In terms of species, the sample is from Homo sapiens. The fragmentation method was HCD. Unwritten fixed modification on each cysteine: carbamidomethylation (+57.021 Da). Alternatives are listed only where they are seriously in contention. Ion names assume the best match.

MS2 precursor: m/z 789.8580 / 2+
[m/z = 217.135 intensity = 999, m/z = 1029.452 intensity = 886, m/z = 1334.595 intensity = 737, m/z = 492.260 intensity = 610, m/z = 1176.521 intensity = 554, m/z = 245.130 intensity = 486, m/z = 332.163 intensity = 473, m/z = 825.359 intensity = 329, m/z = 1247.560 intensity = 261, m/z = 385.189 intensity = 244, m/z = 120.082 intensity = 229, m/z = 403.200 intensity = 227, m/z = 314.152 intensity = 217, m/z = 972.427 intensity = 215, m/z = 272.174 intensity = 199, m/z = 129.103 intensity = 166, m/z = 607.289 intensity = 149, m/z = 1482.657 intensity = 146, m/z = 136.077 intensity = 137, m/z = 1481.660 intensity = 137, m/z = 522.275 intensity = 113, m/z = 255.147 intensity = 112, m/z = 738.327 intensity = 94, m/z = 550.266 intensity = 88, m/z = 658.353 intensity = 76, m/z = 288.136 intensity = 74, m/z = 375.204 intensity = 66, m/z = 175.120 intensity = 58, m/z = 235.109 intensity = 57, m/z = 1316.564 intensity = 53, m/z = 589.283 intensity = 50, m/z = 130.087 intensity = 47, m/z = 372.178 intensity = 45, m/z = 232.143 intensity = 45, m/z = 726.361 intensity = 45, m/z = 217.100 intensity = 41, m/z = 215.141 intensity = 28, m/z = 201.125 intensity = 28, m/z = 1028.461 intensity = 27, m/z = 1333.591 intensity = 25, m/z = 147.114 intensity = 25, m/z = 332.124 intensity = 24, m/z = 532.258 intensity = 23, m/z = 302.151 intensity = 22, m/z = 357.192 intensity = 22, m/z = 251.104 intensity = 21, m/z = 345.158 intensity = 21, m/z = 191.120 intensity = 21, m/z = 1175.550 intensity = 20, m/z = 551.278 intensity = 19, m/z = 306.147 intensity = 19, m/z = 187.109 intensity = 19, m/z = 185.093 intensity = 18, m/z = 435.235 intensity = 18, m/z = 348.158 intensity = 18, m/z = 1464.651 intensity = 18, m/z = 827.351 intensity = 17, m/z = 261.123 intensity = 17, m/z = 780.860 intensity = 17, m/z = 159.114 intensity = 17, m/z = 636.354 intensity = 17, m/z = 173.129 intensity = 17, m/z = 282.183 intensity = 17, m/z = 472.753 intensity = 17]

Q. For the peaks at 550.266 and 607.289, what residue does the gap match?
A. The spacing of 57.023 matches glycine (G), whose residue mass is 57.021.

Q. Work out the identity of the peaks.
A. imm F (120.082), imm Y (136.077), y1 (175.120), internal FS-H2O (217.100), a2 (217.135), internal FS (235.109), b2 (245.130), y2-NH3 (255.147), internal YP (261.123), y2 (272.174), internal FSA-H2O (288.136), internal FSA (306.147), b3-H2O (314.152), b3 (332.163), a4 (375.204), b4-H2O (385.189), b4 (403.200), y3 (435.235), y4 (492.260), a5 (522.275), b5-H2O (532.258), b5 (550.266), b6-H2O (589.283), b6 (607.289), y6 (738.327), p-H2O^2 (780.860), y7 (825.359), b9 (972.427), y9 (1029.452), y10 (1176.521), y11 (1247.560), y12 (1334.595), y13 (1481.660), y13+i (1482.657)

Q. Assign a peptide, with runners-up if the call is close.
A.
1. PFSAFGFSMN(+0.98)GYPR (confidence 0.99)

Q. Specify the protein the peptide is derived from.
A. DnaJ homolog subfamily B member 4 (DNAJB4, Q9UDY4), residues 131 to 144.

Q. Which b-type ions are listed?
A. b2, b3, b4, b5, b6 and b9.

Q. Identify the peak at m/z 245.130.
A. At m/z 245.130 the ion is b2, which denotes the first 2 residues (PF), charge 1+.